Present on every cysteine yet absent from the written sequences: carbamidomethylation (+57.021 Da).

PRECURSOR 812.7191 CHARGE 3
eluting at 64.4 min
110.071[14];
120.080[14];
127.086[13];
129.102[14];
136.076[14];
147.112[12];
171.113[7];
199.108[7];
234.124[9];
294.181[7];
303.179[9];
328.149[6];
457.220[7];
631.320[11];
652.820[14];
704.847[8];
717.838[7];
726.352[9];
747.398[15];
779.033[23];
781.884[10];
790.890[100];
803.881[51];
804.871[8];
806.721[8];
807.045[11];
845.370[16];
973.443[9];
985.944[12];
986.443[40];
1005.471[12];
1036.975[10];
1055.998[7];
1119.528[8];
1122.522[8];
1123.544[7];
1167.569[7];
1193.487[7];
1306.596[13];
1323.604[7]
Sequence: TPEVTCVVVDVSHEDPEVQFK, carrying a sodium ion in place of a proton (+21.982 Da) at an undetermined site
Certainty: low, 40%
Observed mass: 2435.135 Da
Peak labels: 110.071 is H immonium | 120.080 is F immonium | 129.102 is y1-18 | 147.112 is y1 | 171.113 is a2 | 199.108 is b2 | 294.181 is y2 | 328.149 is b3 | 747.398 is y6 | 779.033 is y20(3+) | 806.721 is p-18(3+) | 807.045 is p-17(3+) | 845.370 is b15(2+) | 973.443 is y8-18 | 1005.471 is y17(2+) | 1119.528 is y19(2+) | 1122.522 is b10

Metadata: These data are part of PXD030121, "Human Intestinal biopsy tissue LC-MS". The sample was sourced from Homo sapiens. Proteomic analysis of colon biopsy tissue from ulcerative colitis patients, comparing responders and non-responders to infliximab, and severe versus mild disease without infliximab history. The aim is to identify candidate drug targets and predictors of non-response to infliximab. Recorded for this sample: material: colon biopsy tissue; clinical group: severe ulcerative colitis; treatment: none (no infliximab history). The digest was prepared with trypsin. Spectra were recorded on Orbitrap Exploris 480 using HCD fragmentation.